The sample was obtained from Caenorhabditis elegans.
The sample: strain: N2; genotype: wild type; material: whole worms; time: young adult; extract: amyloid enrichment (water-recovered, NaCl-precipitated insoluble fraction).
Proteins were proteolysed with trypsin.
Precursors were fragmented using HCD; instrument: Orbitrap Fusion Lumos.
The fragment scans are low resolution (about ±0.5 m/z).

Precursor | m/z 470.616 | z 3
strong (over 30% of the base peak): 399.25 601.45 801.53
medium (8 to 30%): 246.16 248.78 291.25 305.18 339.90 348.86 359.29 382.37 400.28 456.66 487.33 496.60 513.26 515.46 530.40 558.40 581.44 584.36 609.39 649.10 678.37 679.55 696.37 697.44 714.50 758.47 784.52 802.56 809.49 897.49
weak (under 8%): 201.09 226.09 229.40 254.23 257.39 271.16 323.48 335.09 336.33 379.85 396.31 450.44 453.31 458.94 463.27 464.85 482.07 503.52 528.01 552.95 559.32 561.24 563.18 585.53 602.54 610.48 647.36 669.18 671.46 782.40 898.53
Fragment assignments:
246.16,y2
359.29,y3
530.40,y4
601.45,y5
714.50,y6
801.53,y7
271.16,b2
399.25,b3
248.78,b4^2+
609.39,b5
305.18,b5^2+
696.37,b6
348.86,b6^2+
809.49,b7
584.36,y5-NH3
784.52,y7-NH3
254.23,b2-NH3
678.37,b6-H2O
339.90,b6-H2O^2+
396.31,b7-H2O^2+
581.44,a5
400.28,b3 isotope
585.53,y5-NH3 isotope
602.54,y5 isotope
610.48,b5 isotope
697.44,b6 isotope
802.56,y7 isotope
Assignment: NRQPLSLAK[Carbamyl]LAR
Reliability: high, 90%
Close rivals: none
Molecular formula: C60H108N22O17 | Calculated mass: 1408.8263 Da | Cleavages seen: 9 of 11 | Order taken from the database: N1-R2, A11-R12